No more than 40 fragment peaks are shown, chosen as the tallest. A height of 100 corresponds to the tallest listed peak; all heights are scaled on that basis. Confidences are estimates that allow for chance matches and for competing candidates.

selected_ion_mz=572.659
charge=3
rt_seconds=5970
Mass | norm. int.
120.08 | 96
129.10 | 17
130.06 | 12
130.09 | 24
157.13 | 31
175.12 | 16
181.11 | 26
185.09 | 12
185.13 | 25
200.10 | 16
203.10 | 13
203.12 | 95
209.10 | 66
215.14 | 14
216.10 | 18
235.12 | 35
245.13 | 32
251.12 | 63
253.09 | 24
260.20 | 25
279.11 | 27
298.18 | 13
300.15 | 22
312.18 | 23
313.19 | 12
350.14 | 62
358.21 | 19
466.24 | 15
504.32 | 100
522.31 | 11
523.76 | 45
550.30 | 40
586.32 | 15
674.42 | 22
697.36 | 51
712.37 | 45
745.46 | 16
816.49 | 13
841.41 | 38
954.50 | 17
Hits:
1. TTLAQAVSQAAGIPFLK, 90%
Mods: none
Monoisotopic mass: 1714.9618 Da
Explained intensity: 34%
Protein match: Shikimate kinase (NITMOv2_3438, A0A0K2GFU0)
Neutral mass: 1714.955 Da
Order not shown by the fragments: L3-A6, V7-Q9, G12-I13, P14-F15, L16-K17
Matched peaks: 120.08 is imm F, 129.10 is y1-H2O, 130.09 is y1-NH3, 185.09 is b2-H2O, 200.10 is int AAG, 203.10 is b2, 260.20 is y2, 298.18 is b3-H2O, 313.19 is int LAQ, 358.21 is int IPF, 504.32 is y4, 586.32 is b6, 674.42 is y6, 745.46 is y7, 816.49 is y8, 954.50 is b10-NH3

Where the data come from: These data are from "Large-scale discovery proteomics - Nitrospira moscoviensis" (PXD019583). Organism: Nitrospira moscoviensis. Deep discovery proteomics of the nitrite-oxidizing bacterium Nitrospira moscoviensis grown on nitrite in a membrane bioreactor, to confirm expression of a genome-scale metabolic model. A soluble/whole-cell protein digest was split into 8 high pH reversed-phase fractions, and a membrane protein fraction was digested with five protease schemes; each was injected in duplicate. Experimental condition: run type: fraction series; strain: M-1; genome: NZ_CP011801.1; material: cells; medium: NOB mineral salts medium with nitrite; setting: membrane bioreactor, steady state; extract: soluble protein fraction, high pH reversed-phase fractionated; fraction: high pH fraction 8. Digestion was done with trypsin. Spectrometer: Q Exactive.